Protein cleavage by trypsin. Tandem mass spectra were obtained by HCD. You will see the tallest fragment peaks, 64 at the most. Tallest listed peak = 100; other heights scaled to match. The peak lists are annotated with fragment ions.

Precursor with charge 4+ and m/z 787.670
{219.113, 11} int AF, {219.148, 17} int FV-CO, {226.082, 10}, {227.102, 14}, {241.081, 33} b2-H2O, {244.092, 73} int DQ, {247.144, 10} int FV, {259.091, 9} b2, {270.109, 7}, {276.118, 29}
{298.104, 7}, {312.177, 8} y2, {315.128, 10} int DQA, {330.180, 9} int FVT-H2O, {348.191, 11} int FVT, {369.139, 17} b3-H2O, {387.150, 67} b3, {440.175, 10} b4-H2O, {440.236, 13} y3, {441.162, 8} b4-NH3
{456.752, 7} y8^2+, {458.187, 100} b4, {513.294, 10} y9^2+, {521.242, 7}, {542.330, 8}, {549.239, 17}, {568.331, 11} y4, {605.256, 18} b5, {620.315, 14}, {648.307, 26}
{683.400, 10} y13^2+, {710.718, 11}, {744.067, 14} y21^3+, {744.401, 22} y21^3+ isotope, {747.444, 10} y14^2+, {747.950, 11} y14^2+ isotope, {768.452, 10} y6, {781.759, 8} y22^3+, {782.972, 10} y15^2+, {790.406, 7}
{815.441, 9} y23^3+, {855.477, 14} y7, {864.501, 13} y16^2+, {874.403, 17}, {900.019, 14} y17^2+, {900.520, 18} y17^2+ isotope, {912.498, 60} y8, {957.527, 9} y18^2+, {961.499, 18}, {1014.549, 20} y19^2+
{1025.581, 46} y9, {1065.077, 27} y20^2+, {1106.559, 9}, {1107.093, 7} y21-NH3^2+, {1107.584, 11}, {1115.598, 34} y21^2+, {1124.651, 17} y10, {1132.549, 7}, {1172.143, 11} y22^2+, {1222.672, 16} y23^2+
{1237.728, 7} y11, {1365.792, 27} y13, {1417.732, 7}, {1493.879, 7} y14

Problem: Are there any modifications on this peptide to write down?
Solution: Yes, the peptide has acetylation on the N-terminus.

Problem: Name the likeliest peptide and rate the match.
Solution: [Acetyl]-TDQAFVTLTTNDAYAKGALVLGSSLKQHR
Certainty: 90%

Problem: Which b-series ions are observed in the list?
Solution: b2, b3, b4 and b5.